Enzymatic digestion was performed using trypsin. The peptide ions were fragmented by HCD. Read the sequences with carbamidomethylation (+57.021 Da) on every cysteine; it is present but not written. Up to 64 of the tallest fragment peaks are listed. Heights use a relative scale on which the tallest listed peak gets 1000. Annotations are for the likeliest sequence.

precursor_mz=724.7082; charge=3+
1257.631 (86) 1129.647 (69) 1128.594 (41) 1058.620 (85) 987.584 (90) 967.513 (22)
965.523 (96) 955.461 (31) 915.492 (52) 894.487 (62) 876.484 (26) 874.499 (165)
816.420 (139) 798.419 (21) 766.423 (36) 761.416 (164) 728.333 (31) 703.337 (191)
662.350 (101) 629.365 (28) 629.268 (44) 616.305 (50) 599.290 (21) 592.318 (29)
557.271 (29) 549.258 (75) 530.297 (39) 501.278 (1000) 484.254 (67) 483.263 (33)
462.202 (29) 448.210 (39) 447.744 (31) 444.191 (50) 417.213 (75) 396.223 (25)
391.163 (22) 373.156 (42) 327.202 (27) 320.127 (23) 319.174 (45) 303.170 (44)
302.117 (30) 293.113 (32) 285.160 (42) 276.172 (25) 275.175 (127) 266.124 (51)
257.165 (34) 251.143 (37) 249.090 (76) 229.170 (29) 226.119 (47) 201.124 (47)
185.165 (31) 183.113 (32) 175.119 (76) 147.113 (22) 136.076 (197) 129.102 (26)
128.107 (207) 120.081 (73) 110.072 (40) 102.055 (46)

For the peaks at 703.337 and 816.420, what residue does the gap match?
It works out to 113.083, which fits leucine or isoleucine (L/I) (residue mass 113.084).

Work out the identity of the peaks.
y1 +R = 175.119, y4 +PQT = 501.278, y4^2 = 251.143, y5 +D = 616.305, y6 +S = 703.337, y7 +L = 816.420, y8 +V = 915.492, b2 +[Acetyl]-LF = 303.170, b3 +N = 417.213, b4 +L = 530.297, b5 +V = 629.365, b6 +H = 766.423, b7 +Q = 894.487, b7^2 = 447.744, b8 +A = 965.523, b8^2 = 483.263, b9 +Y = 1128.594, b10 +E = 1257.631, y4-NH3 = 484.254, b2-H2O = 285.160, a1 = 128.107, a2 = 275.175, internal LS-H2O = 183.113, internal LS = 201.124, internal PQ = 226.119, internal HQ = 266.124, internal YE = 293.113, internal NLV = 327.202, immonium E = 102.055, immonium H = 110.072, immonium F = 120.081, immonium Y = 136.076

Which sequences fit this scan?
[Acetyl]-LFNLVHQAYEVLSDPQTR
Conf.: very high, 99%

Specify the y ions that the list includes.
y1, y4, y5, y6, y7 and y8.